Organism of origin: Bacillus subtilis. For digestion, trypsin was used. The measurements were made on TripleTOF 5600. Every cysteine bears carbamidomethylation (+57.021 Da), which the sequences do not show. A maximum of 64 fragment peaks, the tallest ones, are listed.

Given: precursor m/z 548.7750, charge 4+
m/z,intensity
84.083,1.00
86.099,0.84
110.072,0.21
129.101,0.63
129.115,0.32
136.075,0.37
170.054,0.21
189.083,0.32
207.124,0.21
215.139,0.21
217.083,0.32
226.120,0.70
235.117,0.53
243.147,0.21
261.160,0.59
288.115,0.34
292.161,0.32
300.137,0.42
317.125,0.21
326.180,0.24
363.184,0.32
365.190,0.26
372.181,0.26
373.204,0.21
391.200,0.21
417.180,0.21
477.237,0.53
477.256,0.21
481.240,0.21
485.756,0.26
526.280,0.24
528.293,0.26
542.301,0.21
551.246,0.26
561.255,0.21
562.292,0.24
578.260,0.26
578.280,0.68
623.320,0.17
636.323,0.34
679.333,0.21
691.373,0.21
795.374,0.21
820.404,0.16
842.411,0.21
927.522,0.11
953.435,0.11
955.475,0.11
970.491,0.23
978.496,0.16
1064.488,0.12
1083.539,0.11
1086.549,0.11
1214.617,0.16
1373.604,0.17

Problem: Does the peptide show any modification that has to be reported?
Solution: None.

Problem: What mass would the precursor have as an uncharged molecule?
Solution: 2191.071 Da, from (m/z − 1.00728) × 4.

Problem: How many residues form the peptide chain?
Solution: 19 residues in total.

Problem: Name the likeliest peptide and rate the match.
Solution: KYKPHGVCLMTGEITSENK
Confidence in the match: very high, 99%

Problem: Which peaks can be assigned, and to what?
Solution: 261.160 [y2]; 477.237 [y4]; 578.280 [y5]; 691.373 [y6]; 820.404 [y7]; 978.496 [y9]; 292.161 [b2]; 970.491 [b8]; 485.756 [b8²⁺]; 542.301 [b9²⁺]; 1214.617 [b10]; 243.147 [y2-H2O]; 372.181 [y3-H2O]; 561.255 [y5-NH3]; 481.240 [y9-NH3²⁺]; 526.280 [int YKPH]; 551.246 [int PHGVC]; 84.083 [imm. K-NH3]; 86.099 [imm. L/I]; 110.072 [imm. H]; 136.075 [imm. Y]

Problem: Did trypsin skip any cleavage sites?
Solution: The missed-cleavage count is 1, with no cut after K1.

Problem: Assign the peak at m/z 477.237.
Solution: The signal at m/z 477.237 corresponds to y4, namely the last 4 residues (SENK), charge 1+.

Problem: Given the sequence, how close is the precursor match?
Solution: The calculated m/z is 548.7764, so the error is -2.6 ppm.

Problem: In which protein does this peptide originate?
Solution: Putative transition state regulator Abh (abh, P39758), residues 47 to 65.